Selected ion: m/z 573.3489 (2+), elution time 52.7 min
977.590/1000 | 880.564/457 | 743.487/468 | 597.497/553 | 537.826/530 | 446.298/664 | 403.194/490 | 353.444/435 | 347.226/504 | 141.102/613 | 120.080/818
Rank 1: APSFALLVVTK
Confidence: high
PTMs: none
Mass error: -2.0 ppm
Intensity explained: 78%
Observed mass: 1144.683 Da
Matched peaks:
977.590	y9
120.080	immonium F
446.298	y4
141.102	a2
537.826	y10²⁺
347.226	y3
403.194	b4
743.487	y7

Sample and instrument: The sample is from Caenorhabditis elegans. Proteins were digested with trypsin. Fragmentation by HCD; spectra measured on Orbitrap Exploris 480.